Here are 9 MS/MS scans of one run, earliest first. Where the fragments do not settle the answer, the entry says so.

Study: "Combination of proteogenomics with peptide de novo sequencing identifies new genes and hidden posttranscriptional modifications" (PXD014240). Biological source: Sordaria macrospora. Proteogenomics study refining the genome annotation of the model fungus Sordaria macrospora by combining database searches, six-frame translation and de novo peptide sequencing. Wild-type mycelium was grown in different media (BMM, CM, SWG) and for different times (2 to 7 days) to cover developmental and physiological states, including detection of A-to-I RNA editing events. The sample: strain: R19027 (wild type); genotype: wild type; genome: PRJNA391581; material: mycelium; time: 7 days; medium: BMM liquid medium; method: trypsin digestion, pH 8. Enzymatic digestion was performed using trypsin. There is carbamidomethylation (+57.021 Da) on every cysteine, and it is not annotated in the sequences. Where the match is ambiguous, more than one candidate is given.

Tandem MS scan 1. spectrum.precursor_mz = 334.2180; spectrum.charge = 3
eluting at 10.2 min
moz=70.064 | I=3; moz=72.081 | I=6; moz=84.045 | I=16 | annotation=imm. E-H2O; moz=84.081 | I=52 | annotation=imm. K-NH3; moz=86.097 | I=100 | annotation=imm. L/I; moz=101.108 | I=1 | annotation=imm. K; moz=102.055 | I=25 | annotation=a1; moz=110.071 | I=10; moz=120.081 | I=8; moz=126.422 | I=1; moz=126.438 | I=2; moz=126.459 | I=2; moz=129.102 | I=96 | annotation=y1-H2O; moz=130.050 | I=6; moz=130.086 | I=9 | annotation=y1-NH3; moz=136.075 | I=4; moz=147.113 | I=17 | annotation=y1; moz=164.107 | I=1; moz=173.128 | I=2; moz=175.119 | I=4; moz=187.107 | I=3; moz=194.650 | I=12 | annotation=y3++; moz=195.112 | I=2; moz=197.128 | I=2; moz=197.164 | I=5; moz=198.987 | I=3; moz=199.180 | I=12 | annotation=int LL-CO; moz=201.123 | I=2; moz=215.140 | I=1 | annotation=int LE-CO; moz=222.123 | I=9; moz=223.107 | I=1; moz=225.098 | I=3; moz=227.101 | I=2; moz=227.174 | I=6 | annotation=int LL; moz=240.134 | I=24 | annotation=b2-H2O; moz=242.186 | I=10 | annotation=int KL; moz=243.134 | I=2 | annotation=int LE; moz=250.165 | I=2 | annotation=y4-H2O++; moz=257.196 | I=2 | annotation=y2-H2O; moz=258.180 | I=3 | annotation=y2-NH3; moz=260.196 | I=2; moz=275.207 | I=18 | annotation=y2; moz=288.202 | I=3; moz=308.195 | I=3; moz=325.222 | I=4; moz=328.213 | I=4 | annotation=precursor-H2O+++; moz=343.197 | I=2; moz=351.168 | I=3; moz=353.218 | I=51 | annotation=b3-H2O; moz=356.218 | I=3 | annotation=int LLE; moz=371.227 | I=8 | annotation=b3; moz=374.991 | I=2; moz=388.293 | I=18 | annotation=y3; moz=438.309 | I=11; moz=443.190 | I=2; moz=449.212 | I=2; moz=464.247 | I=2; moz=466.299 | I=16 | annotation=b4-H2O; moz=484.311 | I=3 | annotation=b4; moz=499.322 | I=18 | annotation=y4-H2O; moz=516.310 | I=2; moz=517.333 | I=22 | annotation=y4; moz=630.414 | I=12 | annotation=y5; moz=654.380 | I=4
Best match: EKLLELKK - secure
Mods: none
Error: -0.7 ppm
From protein: ATPase inhibitor, mitochondrial (SMACR_00626, A0A8S8ZYI3)

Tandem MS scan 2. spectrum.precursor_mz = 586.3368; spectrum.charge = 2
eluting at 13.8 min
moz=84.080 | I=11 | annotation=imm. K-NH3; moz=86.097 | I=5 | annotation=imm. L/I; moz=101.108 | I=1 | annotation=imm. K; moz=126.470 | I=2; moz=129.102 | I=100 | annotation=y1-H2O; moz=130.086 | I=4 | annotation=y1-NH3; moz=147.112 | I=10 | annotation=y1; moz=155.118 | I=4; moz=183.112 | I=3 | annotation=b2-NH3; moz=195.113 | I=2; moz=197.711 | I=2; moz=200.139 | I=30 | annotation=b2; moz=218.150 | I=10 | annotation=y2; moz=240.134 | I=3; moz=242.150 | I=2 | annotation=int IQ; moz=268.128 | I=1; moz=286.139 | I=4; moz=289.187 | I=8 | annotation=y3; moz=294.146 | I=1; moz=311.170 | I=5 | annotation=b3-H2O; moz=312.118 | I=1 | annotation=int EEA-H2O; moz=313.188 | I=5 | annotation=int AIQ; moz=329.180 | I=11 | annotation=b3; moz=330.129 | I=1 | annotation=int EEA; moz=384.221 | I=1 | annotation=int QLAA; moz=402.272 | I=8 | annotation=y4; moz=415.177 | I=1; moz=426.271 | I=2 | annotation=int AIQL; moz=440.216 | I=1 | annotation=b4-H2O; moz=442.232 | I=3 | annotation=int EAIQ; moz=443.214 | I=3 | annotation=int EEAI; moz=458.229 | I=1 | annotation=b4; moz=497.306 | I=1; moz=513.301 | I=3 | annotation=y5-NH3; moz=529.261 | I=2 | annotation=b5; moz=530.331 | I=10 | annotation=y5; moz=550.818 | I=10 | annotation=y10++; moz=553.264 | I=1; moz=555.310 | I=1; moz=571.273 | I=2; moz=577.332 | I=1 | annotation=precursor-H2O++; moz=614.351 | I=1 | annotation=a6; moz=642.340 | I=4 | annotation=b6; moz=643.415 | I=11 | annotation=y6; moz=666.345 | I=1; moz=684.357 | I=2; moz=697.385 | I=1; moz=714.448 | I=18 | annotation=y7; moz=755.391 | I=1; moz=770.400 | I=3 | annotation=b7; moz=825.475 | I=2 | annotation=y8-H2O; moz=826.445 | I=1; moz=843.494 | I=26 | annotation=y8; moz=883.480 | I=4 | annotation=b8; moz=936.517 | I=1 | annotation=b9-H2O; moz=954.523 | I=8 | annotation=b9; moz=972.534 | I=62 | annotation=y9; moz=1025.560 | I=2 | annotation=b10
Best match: AKEEAIQLAAK - secure
Mods: none
Error: -1.5 ppm
From protein: HypA protein (SMACR_02639, A0A8S9A2Q6)

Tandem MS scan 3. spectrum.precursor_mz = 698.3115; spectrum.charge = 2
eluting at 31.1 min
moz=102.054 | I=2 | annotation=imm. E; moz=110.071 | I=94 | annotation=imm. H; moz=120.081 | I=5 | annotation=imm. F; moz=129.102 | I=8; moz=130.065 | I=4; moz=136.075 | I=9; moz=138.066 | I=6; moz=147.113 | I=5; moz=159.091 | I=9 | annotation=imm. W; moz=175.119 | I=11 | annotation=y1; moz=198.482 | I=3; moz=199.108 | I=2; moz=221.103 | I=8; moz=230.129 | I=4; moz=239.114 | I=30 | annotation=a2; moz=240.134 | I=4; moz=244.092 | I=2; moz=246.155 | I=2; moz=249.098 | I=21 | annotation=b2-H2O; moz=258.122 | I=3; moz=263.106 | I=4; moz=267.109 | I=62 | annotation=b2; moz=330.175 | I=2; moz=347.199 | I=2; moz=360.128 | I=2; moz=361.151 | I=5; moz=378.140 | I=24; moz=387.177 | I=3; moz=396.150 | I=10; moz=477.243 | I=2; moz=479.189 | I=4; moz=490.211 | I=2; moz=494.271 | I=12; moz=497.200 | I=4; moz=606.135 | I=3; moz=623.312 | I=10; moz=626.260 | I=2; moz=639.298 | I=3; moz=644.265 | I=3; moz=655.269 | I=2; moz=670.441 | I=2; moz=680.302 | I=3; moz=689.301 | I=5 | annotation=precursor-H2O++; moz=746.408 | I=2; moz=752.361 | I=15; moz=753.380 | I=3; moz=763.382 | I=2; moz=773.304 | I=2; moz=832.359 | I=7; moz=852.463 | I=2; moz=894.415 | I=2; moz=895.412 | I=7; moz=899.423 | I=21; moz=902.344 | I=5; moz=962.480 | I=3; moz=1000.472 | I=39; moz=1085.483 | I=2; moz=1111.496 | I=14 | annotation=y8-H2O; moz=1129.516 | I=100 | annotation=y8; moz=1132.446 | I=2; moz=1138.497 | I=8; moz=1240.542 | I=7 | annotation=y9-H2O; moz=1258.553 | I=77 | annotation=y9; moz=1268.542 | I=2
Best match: HEDMEVWFFR - favoured

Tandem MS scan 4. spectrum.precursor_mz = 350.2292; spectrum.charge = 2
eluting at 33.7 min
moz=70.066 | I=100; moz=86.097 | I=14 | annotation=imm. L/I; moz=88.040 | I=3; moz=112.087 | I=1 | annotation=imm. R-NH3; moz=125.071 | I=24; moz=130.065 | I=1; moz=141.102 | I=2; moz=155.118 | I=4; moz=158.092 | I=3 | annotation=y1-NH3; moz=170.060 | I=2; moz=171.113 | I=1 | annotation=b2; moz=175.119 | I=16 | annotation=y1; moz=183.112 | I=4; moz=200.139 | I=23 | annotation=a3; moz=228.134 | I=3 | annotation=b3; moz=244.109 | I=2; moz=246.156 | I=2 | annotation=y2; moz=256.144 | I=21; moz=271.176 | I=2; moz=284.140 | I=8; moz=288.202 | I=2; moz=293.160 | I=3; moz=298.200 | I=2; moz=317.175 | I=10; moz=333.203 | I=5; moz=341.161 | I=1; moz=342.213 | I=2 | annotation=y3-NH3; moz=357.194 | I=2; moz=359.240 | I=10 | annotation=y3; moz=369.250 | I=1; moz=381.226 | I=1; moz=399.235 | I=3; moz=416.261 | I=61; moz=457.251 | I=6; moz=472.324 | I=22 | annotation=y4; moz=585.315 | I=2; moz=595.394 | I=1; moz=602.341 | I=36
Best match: VAGIIAR - probable
Mods: none
Error: -0.1 ppm
From protein: Sacsin/Nov domain-containing protein (SMACR_02656, A0A8S9A0A3)

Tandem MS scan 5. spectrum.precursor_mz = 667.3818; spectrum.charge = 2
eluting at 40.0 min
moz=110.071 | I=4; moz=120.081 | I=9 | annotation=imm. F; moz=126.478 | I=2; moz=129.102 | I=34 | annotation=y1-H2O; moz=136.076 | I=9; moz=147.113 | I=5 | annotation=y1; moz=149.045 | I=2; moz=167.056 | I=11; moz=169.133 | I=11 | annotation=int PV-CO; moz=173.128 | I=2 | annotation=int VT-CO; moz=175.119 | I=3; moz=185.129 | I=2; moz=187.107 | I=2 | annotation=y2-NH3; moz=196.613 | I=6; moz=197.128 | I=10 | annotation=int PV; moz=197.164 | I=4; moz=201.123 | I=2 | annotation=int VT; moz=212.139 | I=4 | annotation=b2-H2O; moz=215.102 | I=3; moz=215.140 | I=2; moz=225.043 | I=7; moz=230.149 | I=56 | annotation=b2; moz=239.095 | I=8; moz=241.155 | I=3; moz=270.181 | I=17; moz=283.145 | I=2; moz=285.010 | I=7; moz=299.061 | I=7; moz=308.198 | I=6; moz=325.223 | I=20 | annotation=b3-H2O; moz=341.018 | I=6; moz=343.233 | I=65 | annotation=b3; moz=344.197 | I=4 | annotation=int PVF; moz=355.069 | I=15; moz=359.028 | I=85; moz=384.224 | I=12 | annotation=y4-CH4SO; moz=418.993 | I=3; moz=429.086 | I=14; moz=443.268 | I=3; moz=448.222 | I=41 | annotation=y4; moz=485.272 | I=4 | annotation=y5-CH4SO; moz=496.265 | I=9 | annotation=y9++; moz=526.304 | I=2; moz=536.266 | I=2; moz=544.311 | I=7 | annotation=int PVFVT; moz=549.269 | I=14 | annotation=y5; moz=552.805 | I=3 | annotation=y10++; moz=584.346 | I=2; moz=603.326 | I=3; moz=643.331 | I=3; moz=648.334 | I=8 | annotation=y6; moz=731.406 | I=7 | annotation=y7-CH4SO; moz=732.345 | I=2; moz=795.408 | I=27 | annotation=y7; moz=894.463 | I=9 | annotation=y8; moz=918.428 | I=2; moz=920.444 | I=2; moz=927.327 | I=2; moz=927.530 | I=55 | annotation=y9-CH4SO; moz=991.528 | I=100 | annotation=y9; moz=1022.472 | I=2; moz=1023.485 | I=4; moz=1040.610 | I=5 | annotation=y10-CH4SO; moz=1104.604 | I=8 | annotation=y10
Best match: TKIPVFVTPM(ox)GK - secure
Mods: oxidation on M10
Error: +1.1 ppm
From protein: Pyruvate decarboxylase (SMACR_03488, A0A8S8ZJ11)

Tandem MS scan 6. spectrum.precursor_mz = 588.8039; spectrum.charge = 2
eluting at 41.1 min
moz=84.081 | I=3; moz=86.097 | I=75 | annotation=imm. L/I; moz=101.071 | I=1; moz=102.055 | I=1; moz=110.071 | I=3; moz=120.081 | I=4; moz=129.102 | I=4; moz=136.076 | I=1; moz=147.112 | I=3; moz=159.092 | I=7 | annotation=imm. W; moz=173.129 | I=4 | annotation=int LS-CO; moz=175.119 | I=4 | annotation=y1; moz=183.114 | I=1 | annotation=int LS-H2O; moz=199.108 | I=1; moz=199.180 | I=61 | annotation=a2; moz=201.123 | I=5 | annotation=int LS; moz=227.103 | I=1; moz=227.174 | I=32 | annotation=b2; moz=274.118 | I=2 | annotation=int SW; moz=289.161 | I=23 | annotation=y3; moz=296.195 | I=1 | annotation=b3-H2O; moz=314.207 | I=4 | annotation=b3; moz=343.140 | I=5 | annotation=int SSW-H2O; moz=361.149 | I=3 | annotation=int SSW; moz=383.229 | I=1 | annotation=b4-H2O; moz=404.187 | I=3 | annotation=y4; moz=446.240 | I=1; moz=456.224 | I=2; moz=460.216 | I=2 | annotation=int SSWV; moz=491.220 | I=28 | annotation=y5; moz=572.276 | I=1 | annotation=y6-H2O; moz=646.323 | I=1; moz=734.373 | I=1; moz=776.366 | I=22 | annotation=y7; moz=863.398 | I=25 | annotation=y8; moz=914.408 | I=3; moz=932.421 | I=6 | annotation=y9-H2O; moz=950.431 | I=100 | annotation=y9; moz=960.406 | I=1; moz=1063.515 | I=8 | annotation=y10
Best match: ILSSWVSDGGR - secure
Mods: none
Error: -0.2 ppm
From protein: AB hydrolase-1 domain-containing protein (SMACR_00561, A0A8S9A1V1)

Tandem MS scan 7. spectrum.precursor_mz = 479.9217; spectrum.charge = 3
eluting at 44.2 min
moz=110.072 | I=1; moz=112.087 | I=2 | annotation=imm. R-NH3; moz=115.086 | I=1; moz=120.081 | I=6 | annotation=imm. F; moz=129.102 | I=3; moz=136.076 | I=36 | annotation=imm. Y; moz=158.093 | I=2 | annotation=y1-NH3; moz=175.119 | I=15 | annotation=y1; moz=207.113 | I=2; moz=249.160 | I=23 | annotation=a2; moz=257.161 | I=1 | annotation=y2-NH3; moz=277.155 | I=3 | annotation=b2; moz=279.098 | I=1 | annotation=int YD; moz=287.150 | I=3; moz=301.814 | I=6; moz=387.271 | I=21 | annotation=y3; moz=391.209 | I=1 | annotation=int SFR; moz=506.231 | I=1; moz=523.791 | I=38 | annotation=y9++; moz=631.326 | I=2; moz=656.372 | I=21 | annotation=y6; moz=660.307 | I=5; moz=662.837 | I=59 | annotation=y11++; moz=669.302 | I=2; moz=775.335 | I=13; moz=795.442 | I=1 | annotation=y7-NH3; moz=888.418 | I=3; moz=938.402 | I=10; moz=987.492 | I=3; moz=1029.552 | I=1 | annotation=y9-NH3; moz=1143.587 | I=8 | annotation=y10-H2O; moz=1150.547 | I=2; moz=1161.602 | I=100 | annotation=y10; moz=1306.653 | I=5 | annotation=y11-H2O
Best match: IYDSFRPGDIVR - secure
Mods: none
Error: +1.4 ppm
From protein: S1 motif domain-containing protein (SMACR_04432, A0A8S9A8L5)

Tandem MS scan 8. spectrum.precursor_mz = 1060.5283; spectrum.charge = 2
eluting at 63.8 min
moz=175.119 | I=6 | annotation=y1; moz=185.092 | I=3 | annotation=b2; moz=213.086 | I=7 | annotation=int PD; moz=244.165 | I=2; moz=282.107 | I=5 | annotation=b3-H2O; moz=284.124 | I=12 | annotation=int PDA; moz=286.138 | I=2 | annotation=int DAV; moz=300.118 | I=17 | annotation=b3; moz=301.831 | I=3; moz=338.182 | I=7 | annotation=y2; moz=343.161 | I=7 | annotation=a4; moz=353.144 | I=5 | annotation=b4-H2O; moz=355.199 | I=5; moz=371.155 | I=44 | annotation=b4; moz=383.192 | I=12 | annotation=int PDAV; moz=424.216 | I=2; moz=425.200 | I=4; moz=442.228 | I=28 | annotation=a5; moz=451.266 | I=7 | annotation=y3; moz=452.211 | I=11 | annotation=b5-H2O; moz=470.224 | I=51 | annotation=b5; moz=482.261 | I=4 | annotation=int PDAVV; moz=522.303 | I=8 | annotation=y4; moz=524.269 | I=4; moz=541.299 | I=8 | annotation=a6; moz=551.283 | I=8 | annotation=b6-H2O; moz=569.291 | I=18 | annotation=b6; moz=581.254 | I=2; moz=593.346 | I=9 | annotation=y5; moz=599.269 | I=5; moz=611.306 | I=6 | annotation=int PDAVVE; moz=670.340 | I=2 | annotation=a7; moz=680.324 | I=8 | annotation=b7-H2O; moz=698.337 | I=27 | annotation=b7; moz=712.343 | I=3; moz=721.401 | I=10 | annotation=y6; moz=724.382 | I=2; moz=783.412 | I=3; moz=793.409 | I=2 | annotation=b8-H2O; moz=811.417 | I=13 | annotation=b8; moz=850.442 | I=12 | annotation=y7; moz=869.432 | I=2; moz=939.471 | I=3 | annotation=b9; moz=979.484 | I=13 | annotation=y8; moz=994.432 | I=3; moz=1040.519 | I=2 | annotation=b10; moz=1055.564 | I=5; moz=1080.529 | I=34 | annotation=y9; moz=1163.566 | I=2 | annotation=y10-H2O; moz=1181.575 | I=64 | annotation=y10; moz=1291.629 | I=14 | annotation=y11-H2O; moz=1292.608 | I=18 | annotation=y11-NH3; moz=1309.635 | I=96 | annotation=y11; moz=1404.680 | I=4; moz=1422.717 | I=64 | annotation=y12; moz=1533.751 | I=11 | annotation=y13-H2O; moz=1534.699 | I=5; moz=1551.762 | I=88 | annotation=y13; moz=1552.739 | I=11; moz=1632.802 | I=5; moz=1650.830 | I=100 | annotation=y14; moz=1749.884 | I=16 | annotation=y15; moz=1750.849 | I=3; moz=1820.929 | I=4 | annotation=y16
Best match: SPDAVVEIQTTEEQAALYR - secure
Mods: none
Error: -0.6 ppm
From protein: Peroxisomal hydratase-dehydrogenase-epimerase (SMACR_09269, A0A8S8ZHD1)

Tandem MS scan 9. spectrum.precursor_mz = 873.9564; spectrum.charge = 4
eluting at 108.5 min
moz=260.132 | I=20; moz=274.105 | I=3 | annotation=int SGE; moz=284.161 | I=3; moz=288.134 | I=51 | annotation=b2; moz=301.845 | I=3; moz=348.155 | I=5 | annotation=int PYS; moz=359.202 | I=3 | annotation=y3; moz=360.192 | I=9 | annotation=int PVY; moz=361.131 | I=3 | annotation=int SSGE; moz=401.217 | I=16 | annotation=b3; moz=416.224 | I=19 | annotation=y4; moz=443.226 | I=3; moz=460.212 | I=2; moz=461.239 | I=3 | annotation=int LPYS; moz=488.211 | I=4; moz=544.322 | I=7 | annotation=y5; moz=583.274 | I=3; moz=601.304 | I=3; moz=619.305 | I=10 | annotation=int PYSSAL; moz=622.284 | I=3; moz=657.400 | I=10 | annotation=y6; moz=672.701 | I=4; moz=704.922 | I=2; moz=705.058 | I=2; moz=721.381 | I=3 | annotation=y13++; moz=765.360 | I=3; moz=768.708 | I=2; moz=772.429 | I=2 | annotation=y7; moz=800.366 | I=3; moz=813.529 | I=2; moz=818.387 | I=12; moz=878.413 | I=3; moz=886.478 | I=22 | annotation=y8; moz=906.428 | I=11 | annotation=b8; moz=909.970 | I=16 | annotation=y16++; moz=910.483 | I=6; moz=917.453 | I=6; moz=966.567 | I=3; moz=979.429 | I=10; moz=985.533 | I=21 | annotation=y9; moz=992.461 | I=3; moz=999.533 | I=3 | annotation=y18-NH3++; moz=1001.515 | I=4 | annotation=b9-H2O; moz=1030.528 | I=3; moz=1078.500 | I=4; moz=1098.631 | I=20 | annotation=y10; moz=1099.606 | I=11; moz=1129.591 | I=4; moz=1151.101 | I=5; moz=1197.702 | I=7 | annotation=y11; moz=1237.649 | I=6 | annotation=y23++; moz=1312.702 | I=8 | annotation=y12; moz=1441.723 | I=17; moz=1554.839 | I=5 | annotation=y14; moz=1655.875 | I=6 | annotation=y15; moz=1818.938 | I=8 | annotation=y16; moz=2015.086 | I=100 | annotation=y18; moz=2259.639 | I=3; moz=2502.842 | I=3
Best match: TWLPYSSALSSGEVPVYTLEDVLVNDIKGPSR - secure
Mods: none
Error: +4.0 ppm
From protein: 5-hydroxyisourate hydrolase (SMACR_04493, A0A8S9A055)